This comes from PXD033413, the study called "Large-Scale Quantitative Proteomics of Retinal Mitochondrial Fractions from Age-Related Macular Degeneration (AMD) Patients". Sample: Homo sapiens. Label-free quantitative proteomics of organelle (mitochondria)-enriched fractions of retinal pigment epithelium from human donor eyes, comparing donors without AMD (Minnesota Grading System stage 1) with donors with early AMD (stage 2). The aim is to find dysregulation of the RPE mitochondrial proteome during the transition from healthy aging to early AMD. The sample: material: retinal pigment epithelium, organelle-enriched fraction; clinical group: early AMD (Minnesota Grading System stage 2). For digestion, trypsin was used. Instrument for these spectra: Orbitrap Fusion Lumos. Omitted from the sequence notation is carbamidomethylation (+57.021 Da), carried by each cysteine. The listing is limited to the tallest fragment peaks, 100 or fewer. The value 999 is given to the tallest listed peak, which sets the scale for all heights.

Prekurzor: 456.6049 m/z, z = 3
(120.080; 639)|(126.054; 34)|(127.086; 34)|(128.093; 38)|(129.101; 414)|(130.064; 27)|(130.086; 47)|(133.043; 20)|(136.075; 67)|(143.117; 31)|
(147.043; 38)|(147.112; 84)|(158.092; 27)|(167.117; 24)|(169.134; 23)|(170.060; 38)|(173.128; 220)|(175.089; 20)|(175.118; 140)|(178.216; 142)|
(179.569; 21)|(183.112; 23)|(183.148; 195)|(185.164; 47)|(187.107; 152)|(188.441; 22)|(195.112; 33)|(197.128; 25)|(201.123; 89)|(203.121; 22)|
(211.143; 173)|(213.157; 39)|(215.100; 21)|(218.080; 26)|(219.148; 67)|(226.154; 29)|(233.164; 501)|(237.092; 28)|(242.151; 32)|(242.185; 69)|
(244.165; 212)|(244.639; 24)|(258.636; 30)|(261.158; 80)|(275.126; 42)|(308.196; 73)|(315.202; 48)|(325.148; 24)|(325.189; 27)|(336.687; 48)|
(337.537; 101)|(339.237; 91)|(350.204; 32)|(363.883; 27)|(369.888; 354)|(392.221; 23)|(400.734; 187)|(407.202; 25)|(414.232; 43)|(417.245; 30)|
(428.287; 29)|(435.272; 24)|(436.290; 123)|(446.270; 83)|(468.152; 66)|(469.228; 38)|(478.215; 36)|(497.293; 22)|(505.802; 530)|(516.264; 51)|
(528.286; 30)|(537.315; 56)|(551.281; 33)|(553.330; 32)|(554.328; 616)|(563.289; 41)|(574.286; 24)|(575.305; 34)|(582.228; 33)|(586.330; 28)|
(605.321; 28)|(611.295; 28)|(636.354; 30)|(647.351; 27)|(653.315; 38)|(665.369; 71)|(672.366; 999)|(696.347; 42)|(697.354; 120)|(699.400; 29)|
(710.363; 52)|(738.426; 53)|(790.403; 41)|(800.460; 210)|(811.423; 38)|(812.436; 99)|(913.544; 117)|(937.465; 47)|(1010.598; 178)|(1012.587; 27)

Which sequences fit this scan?
LFPPLKPETVAR (0.99)

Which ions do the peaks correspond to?
- imm(F), 120.080
- y1-NH3, 158.092
- internal-PP-CO, 167.117
- internal-TV-CO, 173.128
- y1, 175.118
- internal-TV-H2O, 183.112
- internal-PL-CO, 183.148
- internal-PP, 195.112
- internal-TV, 201.123
- internal-PL, 211.143
- internal-KP, 226.154
- a2, 233.164
- internal-LK, 242.185
- b2, 261.158
- internal-PPL, 308.196
- y6^2, 336.687
- y9^3, 337.537
- internal-PLK, 339.237
- y10^3, 369.888
- y7-NH3^2, 392.221
- y7^2, 400.734
- internal-PPLK, 436.290
- y4, 446.270
- y9-NH3^2, 497.293
- y9^2, 505.802
- y10^2, 554.328
- y6, 672.366
- y7, 800.460
- y8, 913.544
- y9, 1010.598